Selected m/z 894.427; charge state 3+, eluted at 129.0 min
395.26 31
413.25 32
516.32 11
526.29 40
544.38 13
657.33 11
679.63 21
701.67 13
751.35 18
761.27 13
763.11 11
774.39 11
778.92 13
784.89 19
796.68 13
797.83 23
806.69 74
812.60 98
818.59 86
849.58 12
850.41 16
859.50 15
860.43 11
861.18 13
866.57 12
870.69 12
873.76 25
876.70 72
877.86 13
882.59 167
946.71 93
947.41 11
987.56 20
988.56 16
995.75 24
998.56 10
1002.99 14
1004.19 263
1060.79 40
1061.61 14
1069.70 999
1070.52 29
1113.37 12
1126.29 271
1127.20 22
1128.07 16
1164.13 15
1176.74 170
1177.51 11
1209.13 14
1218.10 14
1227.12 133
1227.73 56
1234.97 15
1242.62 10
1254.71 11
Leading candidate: DITTIMDNGEAYGYATDKIVEYAK
How sure: good
Elemental formula: C118H181N27O42S
Bond coverage: 7 of 23
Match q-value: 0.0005
Protein match: Adenine phosphoribosyltransferase (apt, A6QHH7)
Location: 22-45
Precursor neutral mass: 2680.259 Da
Residues whose order the peaks leave open: D1-I2, N8-Y12, G13-K24
Labelled peaks:
b4-18 413.25
b5-18 526.29
y12^2+ 679.63
y22-18^3+ 812.60
y22^3+ 818.59
y17^2+ 946.71
y18^2+ 1004.19
y19^2+ 1069.70
y20^2+ 1126.29
y21^2+ 1176.74
y22^2+ 1227.12

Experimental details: The biological material was derived from Staphylococcus aureus subsp. aureus str. Newman. The study examines how a T-box riboswitch and RNase III/RNase J-mediated RNA decay control the methionine biosynthesis operon metICFE-mdh in Staphylococcus aureus. For proteomics, bacteria grown in chemically defined medium without methionine were given methionine and sampled over time, both for label-free protein quantification and for protein half-life determination by a SILAC-style heavy/light arginine and lysine medium switch. Digested with trypsin. Frag. method: CID. The fragment scans are low resolution (about ±0.5 m/z).